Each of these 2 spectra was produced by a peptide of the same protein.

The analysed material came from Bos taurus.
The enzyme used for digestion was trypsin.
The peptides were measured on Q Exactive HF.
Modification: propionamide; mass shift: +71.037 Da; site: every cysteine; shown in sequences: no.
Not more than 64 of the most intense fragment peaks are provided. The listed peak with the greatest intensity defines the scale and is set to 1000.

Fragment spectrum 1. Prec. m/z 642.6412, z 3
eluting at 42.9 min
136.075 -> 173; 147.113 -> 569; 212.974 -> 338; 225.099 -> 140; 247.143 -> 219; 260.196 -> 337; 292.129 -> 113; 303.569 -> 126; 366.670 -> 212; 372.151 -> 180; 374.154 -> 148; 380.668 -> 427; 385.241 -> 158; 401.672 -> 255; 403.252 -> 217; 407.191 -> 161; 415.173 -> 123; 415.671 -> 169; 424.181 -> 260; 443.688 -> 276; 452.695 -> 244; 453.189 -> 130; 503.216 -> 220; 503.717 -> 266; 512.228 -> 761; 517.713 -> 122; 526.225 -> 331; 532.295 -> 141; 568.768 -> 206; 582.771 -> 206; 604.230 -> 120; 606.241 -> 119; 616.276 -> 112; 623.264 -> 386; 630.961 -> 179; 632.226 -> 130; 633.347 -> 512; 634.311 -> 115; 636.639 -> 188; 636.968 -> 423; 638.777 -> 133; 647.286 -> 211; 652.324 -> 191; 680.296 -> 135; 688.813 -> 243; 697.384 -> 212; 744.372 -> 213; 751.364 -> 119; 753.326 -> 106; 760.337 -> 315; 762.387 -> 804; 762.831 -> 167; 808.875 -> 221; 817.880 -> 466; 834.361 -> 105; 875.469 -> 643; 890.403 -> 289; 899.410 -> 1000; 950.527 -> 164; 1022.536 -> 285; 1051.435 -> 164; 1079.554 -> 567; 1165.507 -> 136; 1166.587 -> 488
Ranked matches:
  KYDTDHSGFIETEE[Methyl]LK [90%]
Explained peaks: immonium Y = 136.075, y1 = 147.113, internal HS = 225.099, y2 = 260.196, internal SGF = 292.129, b6-NH3^2 = 372.151, internal TEE[Methyl] = 374.154, b6^2 = 380.668, y3-H2O = 385.241, y3 = 403.252, b3 = 407.191, b7-H2O^2 = 415.173, b7-NH3^2 = 415.671, b7^2 = 424.181, b8-H2O^2 = 443.688, b8^2 = 452.695, b9-NH3^2 = 517.713, b9^2 = 526.225, y4 = 532.295, b10^2 = 582.771, b5-NH3 = 606.241, b5 = 623.264, y5 = 633.347, parent-H2O^3 = 636.639, parent-NH3^3 = 636.968, b11-NH3^2 = 638.777, b11^2 = 647.286, y11^2 = 652.324, b12-H2O^2 = 688.813, y6-H2O = 744.372, y13-H2O^2 = 751.364, b13-H2O^2 = 753.326, y6 = 762.387, y14-H2O^2 = 808.875, y14^2 = 817.880, y7 = 875.469, b15^2 = 890.403, y15^2 = 899.410, y8 = 1022.536, b9 = 1051.435, y9 = 1079.554, y10 = 1166.587

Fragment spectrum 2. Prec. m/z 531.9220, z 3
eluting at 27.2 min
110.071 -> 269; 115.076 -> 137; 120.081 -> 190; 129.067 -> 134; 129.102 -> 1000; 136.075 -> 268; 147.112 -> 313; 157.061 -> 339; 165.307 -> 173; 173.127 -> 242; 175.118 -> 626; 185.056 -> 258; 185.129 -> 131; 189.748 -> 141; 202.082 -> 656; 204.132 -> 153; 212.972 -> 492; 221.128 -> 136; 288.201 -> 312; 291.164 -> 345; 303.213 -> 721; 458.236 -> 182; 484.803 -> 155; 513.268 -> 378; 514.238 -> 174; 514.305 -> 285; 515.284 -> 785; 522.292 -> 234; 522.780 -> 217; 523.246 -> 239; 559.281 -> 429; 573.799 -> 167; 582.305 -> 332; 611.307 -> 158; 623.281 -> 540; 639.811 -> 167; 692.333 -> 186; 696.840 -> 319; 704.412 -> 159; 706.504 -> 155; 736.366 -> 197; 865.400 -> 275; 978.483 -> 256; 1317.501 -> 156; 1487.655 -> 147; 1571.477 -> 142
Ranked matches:
  SNNDGKLELTEM[Oxidation]AR [99%]
Explained peaks: y1 = 175.118, b2-NH3 = 185.056, b2 = 202.082, y4-CH4SO = 458.236, y5-CH4SO = 559.281, y10-NH3^2 = 573.799, y10^2 = 582.305, y5 = 623.281, y11^2 = 639.811, y12^2 = 696.840, y6 = 736.366, y7 = 865.400, y8 = 978.483

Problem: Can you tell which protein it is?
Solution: Calbindin (CALB1, P04467).

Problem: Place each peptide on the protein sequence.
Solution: KYDTDHSGFIETEELK (109-124), SNNDGKLELTEMAR (156-169).

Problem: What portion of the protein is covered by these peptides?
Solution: They account for 30 of the protein's 261 residues (11%).